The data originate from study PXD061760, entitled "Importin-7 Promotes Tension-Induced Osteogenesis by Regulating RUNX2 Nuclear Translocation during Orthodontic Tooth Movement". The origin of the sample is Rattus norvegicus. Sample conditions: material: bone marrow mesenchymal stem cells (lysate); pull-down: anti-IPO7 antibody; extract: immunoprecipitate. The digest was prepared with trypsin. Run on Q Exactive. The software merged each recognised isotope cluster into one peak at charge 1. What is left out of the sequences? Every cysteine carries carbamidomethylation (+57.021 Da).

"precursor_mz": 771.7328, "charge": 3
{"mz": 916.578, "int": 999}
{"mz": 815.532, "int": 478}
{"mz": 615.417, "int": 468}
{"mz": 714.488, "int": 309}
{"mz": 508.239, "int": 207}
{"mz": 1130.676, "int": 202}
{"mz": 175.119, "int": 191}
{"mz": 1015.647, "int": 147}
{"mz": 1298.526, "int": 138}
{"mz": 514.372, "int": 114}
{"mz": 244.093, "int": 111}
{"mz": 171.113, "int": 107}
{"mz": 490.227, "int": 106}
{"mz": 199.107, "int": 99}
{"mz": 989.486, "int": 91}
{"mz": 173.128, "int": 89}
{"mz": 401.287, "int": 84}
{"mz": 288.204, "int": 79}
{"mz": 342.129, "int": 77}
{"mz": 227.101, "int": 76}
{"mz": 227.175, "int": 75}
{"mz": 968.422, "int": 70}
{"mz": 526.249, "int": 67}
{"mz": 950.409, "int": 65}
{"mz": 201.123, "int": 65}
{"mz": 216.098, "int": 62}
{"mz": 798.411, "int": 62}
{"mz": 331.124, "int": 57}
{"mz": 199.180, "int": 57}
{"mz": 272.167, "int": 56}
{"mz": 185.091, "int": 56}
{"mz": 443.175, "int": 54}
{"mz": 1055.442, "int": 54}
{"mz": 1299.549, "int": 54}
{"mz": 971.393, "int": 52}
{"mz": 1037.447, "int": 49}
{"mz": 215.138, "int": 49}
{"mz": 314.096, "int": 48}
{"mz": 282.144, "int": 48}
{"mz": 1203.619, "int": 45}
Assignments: 173.13 is internal VT-CO, 175.12 is y1, 199.11 is a2, 199.18 is internal LL-CO, 201.12 is internal VT, 215.14 is internal TL, 216.10 is internal SQ, 227.10 is b2, 227.18 is internal LL, 244.09 is internal QD, 288.20 is y2, 331.12 is internal SQD, 342.13 is internal PED, 401.29 is y3, 443.18 is internal TPED, 508.24 is b5-H2O, 514.37 is y4, 526.25 is b5, 615.42 is y5, 714.49 is y6, 815.53 is y7, 916.58 is y8, 950.41 is b9-H2O, 968.42 is b9, 1015.65 is y9, 1037.45 is b10-H2O, 1055.44 is b10, 1130.68 is y10, 1298.53 is b12
Peptide: EPTPTPEDTSQDVTTVTLLLR
Conf.: 99%
Modified residues: none; Molecular formula: C99H165N25O38; Calculated monoisotopic mass: 2312.1747 Da; Matched intensity: 86%; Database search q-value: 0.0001; Source protein: RCG35999, isoform CRA_b (Smtn, A6IKC2); Residues: 172-192; Residues whose order the peaks leave open: E1-P2, T3-T5, P6-T9